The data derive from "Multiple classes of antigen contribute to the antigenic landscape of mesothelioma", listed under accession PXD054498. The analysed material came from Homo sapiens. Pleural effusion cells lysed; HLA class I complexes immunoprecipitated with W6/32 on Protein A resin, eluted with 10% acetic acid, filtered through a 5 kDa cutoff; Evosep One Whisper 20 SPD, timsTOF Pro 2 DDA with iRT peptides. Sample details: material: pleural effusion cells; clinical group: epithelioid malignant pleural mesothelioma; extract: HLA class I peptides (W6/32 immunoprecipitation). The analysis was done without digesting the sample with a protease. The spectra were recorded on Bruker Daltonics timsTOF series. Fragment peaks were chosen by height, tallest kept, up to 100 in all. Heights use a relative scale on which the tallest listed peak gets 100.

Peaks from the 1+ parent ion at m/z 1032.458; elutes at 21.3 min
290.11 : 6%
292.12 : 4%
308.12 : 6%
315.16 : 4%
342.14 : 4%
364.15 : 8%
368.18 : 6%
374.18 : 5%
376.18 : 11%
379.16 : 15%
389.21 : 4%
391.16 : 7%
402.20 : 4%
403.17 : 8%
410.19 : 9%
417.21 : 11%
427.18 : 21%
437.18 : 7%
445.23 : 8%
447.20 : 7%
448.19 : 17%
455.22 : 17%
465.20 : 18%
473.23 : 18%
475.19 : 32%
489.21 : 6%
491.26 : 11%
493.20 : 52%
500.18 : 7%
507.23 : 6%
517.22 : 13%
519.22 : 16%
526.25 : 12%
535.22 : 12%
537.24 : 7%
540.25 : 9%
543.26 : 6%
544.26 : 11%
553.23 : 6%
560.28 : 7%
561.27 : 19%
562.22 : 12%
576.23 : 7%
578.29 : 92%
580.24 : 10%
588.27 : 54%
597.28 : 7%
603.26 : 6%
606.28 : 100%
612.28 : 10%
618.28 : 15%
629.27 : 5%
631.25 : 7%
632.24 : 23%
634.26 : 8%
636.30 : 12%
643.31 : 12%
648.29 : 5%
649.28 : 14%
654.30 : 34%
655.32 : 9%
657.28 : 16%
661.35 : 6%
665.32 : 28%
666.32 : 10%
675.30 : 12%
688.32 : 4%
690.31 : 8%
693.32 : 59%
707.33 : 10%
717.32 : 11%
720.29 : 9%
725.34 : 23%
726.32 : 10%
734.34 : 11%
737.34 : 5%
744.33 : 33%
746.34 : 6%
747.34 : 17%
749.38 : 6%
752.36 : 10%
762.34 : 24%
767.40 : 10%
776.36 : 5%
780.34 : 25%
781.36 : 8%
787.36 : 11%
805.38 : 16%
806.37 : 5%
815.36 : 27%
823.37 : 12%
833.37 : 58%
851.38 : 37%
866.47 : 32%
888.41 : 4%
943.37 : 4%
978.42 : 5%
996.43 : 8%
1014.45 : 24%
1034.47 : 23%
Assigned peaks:
427.18	y4+
540.25	y5+
597.28	y6+
654.30	y7+
725.34	y8+
888.41	y9+
308.12	b3+
379.16	b4+
493.20	b6+
606.28	b7+
693.32	b8+
780.34	b9+
851.38	b10+
636.30	y7-H2O+
707.33	y8-H2O+
475.19	b6-H2O+
588.27	b7-H2O+
675.30	b8-H2O+
762.34	b9-H2O+
833.37	b10-H2O+
465.20	a6+
578.29	a7+
665.32	a8+
752.36	a9+
1014.45	prec-H2O+
292.12	int(GYA)
315.16	int(GGLS)
666.32	a8+ isotope
781.36	b9+ isotope
Candidate peptides:
#1 SGYAGGLSSAY	confident, 99%
Modifications: none
Theoretical neutral mass: 1031.4560 Da
Share of listed intensity explained: 52%
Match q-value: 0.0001
Taxon: Homo sapiens
Observed mass: 1031.451 Da
Order not shown by the fragments: S1-G2